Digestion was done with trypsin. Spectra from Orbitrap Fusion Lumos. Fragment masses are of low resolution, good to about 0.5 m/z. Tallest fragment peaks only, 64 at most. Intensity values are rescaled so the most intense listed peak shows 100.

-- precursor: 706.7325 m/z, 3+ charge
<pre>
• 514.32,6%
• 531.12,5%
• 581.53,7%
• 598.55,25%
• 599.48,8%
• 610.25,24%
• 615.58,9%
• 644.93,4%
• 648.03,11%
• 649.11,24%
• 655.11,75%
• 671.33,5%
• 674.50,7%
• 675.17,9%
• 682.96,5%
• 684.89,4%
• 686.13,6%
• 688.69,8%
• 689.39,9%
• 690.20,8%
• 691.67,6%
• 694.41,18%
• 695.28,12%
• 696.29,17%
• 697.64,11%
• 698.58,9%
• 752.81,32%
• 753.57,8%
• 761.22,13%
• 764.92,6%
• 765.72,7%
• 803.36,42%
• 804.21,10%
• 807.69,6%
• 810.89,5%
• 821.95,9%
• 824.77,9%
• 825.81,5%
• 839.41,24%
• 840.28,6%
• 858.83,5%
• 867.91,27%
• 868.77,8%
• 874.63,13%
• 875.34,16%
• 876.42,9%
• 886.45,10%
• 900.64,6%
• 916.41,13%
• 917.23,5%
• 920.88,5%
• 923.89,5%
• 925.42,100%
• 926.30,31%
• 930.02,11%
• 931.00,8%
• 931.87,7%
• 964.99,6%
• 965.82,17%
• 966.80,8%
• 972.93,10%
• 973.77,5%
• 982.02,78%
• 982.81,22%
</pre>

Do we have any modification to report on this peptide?
The answer is no.

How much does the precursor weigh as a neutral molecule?
It comes to 2117.176 Da, via (m/z − 1.00728) × 3.

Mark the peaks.
610.25 is y11 2+; 674.50 is y12 2+; 752.81 is y14 2+; 803.36 is y15 2+; 925.42 is y17 2+; 982.02 is y18 2+; 655.11 is y18 3+; 514.32 is b5; 648.03 is b13 2+; 761.22 is b15 2+; 598.55 is b12 2+ or y5

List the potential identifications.
GVLDETVGEGTHVLIPLLQK, firm

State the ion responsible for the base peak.
m/z 925.42 is y17 2+: the last 17 residues (DETVGEGTHVLIPLLQK), charge 2+.

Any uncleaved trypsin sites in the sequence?
No missed cleavages.

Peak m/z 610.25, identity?
The ion observed at m/z 610.25 is y11 2+. It represents the last 11 residues (GTHVLIPLLQK), charge 2+.

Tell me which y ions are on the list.
y11, y12, y14, y15, y17 and y18.